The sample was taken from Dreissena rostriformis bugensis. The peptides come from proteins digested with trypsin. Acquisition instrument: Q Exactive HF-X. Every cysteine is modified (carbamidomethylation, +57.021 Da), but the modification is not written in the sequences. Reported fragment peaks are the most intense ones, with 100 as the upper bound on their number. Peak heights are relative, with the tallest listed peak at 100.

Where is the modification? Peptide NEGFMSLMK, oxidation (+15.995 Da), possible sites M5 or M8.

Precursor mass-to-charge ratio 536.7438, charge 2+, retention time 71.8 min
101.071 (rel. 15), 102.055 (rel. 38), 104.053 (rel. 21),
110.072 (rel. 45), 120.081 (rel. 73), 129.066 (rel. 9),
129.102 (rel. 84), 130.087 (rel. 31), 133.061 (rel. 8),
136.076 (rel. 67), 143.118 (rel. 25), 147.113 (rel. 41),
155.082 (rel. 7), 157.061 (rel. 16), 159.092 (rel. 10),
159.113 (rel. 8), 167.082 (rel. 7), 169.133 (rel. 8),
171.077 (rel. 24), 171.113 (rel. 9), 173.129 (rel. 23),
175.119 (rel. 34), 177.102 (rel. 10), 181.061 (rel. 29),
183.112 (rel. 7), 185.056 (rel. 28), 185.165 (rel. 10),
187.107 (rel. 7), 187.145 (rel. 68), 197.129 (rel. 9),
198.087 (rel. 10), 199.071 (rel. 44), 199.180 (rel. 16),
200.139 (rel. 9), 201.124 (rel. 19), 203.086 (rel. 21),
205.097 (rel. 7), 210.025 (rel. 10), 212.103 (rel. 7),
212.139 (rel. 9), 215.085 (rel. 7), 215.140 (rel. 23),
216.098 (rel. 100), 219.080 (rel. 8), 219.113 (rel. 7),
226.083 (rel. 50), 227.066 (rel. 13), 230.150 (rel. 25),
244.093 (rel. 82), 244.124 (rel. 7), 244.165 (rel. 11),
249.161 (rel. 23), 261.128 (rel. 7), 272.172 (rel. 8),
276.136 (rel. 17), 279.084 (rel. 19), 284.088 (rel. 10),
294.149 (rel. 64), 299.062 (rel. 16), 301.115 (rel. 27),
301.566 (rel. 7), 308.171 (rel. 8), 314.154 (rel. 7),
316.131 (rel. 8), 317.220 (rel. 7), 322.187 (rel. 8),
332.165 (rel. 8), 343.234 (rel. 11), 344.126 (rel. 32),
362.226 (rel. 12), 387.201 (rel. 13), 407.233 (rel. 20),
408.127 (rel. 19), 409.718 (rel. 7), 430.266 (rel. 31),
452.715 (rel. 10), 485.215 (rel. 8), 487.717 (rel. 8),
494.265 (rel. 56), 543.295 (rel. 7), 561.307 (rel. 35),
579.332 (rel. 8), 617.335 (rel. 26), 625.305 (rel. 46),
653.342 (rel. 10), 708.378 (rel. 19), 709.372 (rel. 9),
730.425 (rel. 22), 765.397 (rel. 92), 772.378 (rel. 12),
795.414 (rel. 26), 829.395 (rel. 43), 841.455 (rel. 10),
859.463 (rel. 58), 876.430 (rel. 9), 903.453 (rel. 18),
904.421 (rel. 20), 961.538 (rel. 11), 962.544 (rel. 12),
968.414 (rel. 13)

M8 bears the modification, and the peptide is NEGFMSLM(ox)K. Modification at M8 explains y2 at 294.149, y3 at 407.233 and y4 at 494.265; modification at M5 does not.

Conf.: 99%
Peak assignments:
102.055 immonium E
104.053 immonium M
120.081 immonium F
129.102 y1-H2O
130.087 y1-NH3
147.113 y1
216.098 a2
226.083 b2-H2O
227.066 b2-NH3
230.150 y2-CH4SO
244.093 b2
276.136 y2-H2O
284.088 b3-NH3
294.149 y2
301.115 b3
314.154 internal-MSL-H2O
332.165 internal-MSL
343.234 y3-CH4SO
407.233 y3
430.266 y4-CH4SO
494.265 y4
561.307 y5-CH4SO
625.305 y5
708.378 y6-CH4SO
765.397 y7-CH4SO
772.378 y6
829.395 y7